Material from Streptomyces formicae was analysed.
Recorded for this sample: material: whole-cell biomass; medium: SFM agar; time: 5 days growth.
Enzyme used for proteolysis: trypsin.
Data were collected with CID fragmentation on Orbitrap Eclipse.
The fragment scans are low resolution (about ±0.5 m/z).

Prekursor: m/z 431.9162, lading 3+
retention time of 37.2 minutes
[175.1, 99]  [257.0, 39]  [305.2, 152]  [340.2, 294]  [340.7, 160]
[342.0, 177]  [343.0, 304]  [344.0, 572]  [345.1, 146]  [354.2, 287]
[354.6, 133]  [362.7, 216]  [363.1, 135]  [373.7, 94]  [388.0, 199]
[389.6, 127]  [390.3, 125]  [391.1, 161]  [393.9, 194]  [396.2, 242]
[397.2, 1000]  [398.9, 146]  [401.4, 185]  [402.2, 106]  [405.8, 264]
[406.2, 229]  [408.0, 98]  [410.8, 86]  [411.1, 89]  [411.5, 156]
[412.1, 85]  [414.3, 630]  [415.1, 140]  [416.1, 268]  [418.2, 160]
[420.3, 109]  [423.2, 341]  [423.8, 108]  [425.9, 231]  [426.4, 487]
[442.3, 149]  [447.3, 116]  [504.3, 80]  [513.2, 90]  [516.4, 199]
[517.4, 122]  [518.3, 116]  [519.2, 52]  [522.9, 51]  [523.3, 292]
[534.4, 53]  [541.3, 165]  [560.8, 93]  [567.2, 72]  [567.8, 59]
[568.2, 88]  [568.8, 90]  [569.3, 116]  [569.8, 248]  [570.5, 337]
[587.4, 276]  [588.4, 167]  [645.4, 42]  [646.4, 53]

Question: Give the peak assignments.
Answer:
  175.1 y1
  401.4 y3
  414.3 a1
  426.4 precursor-H2O 3+
  442.3 b1
  447.3 b6 2+
  516.4 y4
  570.5 b3
  587.4 y5

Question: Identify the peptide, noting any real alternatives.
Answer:
1. (tmtpro)-HAGHADILR (confidence 0.99)

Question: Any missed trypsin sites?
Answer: The peptide contains none.